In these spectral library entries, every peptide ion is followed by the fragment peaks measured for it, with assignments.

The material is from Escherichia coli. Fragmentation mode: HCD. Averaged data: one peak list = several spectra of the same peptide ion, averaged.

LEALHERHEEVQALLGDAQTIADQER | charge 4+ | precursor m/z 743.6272
212.104 7 internal QT-H2O
215.140 10 a2
230.115 5 internal QT
243.135 6 b2
256.167 28
299.173 5 internal VQA
304.164 5 y2
314.173 8 b3
432.222 27 y3
471.738 6 y8-H2O^2+
514.929 5 b13^3+
547.249 31 y4
615.307 4
618.287 100 y5
622.807 11 b10^2+
650.825 4
672.344 13 b11^2+
722.371 5
731.371 45 y6
734.870 9
736.371 39 b12^2+
741.715 7
748.050 6
757.891 5
771.890 93 b13^2+
814.429 12
815.422 6
828.432 63 b14^2+
832.418 51 y7
884.974 19 b15^2+
913.478 9 b16^2+
925.442 6
942.469 7 y8-H2O
943.458 10 y8-NH3
960.478 11 y8
971.000 47 b17^2+
1006.518 18 b18^2+
1070.544 10 b19^2+
1112.068 12 b20-H2O^2+
1117.549 14
1186.553 5
1343.675 6 b11
Match probability: 99%

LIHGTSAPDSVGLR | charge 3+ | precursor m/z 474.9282
104.053 54
110.072 52 imm(H)
113.071 13
120.081 12
124.441 18
124.448 18
124.461 22
124.465 15
124.469 12
124.479 19
124.487 14
126.091 17
129.102 31
130.069 23
131.082 32
136.076 13
141.102 14
147.113 15
158.092 19 y1-NH3
159.092 100
170.060 14
173.129 36
175.090 66
175.119 77 y1
185.092 18
195.087 15
199.180 18 a2
200.139 11
203.085 23
213.087 46
215.139 11
218.150 12
228.134 10
230.128 10
246.156 46
258.124 14
300.119 11 internal PDS
301.784 16
345.224 71 y3
360.199 16
364.234 22 b3
365.168 11
372.206 18 y7^2+
436.193 12
444.293 22 y4
458.219 22
480.256 13
489.241 35
531.325 67 y5
560.278 84
567.288 10
591.323 14 b6-H2O
609.335 12 b6
646.352 58 y6
662.362 26 b7-H2O
666.293 13
680.372 19 b7
719.386 13
743.404 25 y7
746.357 65
749.403 15
790.424 12
817.393 30
836.405 11
Match probability: 99%